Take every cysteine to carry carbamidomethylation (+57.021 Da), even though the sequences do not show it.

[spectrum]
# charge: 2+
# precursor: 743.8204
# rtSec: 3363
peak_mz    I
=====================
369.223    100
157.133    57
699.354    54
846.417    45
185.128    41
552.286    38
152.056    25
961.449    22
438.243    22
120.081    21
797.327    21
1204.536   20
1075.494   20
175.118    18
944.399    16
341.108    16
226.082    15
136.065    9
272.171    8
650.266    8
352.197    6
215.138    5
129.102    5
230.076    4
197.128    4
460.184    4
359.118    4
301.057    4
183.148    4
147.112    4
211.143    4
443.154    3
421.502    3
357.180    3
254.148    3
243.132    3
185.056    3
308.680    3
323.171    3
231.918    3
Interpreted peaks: {"175.12": "y1", "272.17": "y2", "369.22": "y3", "650.27": "y5", "797.33": "y6", "944.40": "y7", "185.13": "b2", "352.20": "y3-NH3", "438.24": "y4-H3PO4", "552.29": "y5-H3PO4", "699.35": "y6-H3PO4", "846.42": "y7-H3PO4", "961.45": "y8-H3PO4", "1075.49": "y9-H3PO4", "1204.54": "y10-H3PO4", "157.13": "a2", "215.14": "int(LE-CO)", "230.08": "int(ND)", "243.13": "int(LE)", "341.11": "int(END-H2O)", "359.12": "int(END)", "120.08": "imm. F"}
Best match: ALENDFFNS(ph)PPR
Reliability: near certain, 99%
Mods: phosphorylation on S9; Theoretical neutral mass: 1485.6290 Da; Error: -1.8 ppm; Matched intensity: 84%; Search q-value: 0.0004

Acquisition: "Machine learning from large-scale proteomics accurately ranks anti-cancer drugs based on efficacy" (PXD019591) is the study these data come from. Species: Homo sapiens. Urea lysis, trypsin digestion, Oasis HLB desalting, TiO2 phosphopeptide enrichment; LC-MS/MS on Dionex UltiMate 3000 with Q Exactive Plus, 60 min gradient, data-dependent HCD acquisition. The protease used was trypsin. Acquired on Q Exactive Plus.